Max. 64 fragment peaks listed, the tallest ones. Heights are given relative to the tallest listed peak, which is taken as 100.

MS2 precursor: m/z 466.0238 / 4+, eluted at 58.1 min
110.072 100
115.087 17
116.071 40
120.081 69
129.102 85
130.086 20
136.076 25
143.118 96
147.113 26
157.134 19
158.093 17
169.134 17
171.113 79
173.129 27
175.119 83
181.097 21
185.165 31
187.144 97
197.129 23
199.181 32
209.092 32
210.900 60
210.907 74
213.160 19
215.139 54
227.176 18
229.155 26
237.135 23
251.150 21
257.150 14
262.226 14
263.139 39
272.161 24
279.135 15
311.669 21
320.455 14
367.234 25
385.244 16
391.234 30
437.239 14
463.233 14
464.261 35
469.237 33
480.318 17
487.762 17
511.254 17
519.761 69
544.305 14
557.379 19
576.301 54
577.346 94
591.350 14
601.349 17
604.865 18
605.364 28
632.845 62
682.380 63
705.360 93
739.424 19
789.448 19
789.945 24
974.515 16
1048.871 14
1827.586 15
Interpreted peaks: y1 175.119, y7++ 469.237, y8++ 519.761, y9++ 576.301, y10++ 632.845, y11++ 682.380, y13++ 789.448, b2 171.113, b4 385.244, y1-NH3 158.093, y7-CH4SO++ 437.239, y8-CH4SO 974.515, y8-CH4SO++ 487.762, y9-CH4SO++ 544.305, b4-H2O 367.234, b5-H2O 480.318, a2 143.118, int. GLT 272.161, imm(H) 110.072, y13++ isotope 789.945
Sequence: LGLTIVLITHEM(+15.99)HVIR
Estimated confidence: 99%
Formula: C84H145N23O22S
Theoretical neutral mass: 1860.0655 Da
Precursor error: +0.3 ppm
Matched intensity: 37%
Bonds covered: 9 of 15
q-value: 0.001
Neutral mass: 1860.066 Da
Order not shown by the fragments: L1-G2, H10-I15

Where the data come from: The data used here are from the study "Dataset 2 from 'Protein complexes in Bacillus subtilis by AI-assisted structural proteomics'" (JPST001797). Species sampled: Bacillus subtilis subsp. subtilis str. 168. Sample conditions: strain: 168; material: cell debris (insoluble fraction); treatment: in-cell crosslinking with DSSO; fraction: SCX 13. Cleavage enzyme: trypsin. Measured on Q Exactive HF.